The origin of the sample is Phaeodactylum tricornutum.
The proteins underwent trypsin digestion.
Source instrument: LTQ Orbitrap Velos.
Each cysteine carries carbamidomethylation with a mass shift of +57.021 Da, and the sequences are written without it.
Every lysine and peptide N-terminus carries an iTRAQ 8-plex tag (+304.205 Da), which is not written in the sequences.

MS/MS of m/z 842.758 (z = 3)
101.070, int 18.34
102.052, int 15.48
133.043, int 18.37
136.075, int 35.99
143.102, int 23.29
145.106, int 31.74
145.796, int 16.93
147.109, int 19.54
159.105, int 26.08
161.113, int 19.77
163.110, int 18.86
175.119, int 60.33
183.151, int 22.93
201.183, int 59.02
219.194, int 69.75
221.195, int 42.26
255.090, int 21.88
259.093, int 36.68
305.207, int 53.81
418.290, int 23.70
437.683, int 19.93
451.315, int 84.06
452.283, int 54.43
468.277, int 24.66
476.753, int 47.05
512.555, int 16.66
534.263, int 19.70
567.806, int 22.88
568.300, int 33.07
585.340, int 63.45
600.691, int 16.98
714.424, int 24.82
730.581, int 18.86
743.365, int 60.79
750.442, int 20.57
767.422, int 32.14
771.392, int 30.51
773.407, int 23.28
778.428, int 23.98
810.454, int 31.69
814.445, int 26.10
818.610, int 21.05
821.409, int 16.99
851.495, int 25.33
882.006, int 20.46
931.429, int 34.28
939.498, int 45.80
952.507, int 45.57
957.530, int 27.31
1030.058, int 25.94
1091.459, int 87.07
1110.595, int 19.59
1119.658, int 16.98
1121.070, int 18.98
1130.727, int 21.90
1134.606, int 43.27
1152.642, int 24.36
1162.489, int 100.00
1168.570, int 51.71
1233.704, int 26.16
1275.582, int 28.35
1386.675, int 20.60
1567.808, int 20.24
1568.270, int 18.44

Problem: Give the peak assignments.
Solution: 1162.489 is y(10); 1091.459 is y(9); 585.340 is y(5); 175.119 is y(1); 952.507 is b(6); 1134.606 is b(8)-H2O; 136.075 is Imm-Y; 931.429 is y(8); 568.300 is y(5)-NH3; 767.422 is b(4); 771.392 is y(7); 1275.582 is y(11); 468.277 is b(1); 133.043 is Imm-C(cam); 101.070 is Imm-Q

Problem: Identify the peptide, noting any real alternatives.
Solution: YALDQGLSVIACCGEPLEAR (confidence 99%)

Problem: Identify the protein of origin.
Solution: Triosephosphate isomerase/glyceraldehyde-3-phosphate dehydrogenase (TPI-GapC3, Q9LE93), residues 139 to 158.